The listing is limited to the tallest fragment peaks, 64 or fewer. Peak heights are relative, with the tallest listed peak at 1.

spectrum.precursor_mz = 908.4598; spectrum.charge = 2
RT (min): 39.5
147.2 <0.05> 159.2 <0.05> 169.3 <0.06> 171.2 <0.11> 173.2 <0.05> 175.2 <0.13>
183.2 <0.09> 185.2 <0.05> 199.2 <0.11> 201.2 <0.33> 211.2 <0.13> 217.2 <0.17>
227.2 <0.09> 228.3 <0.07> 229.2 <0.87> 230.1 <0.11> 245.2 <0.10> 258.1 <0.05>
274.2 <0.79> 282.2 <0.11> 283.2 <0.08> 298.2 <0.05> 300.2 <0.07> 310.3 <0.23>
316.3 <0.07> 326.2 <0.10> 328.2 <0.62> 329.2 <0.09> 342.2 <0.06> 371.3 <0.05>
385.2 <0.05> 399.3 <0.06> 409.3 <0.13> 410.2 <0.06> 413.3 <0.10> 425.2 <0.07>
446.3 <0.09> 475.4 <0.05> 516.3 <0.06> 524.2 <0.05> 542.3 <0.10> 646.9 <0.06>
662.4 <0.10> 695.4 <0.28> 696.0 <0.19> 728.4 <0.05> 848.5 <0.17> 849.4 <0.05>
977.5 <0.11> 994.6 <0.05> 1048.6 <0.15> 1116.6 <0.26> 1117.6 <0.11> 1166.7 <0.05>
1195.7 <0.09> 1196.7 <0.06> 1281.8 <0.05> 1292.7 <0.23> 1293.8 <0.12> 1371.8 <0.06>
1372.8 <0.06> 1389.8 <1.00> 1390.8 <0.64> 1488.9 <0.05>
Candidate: EVVVPPFAESVSEGDVR
Posterior probability: 0.99
Modified residues: none
Molecular formula: C80H126N20O28
Calculated monoisotopic mass: 1814.9050 Da
Error: +0.0 ppm
Taxon: Apis mellifera
Precursor neutral mass: 1814.905 Da
Order taken from the database: E1-V2, S10-V11, S12-E13, G14-D15
Peak assignments: 175.2 [y(1)], 201.2 [a(2)], 211.2 [b(2)-H2O], 229.2 [b(2)], 274.2 [y(2)], 300.2 [a(3)], 310.3 [b(3)-H2O], 328.2 [b(3)], 371.3 [y(3)-H2O], 399.3 [a(4)], 409.3 [b(4)-H2O], 446.3 [y(4)], 524.2 [b(5)], 646.9 [y(12)^2+], 662.4 [y(6)], 695.4 [y(13)^2+], 848.5 [y(8)], 849.4 [y(8) isotope], 977.5 [y(9)], 1048.6 [y(10)], 1195.7 [y(11)], 1196.7 [y(11) isotope], 1292.7 [y(12)], 1293.8 [y(12) isotope], 1371.8 [y(13)-H2O], 1372.8 [y(13)-H2O isotope], 1389.8 [y(13)], 1390.8 [y(13) isotope], 1488.9 [y(14)]

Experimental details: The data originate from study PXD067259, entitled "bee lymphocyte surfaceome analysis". Organism: Apis mellifera. Digestion enzyme: trypsin. Mass spectrometer Orbitrap Exploris 240, fragmentation HCD. Fragment m/z values are accurate only to about 0.5.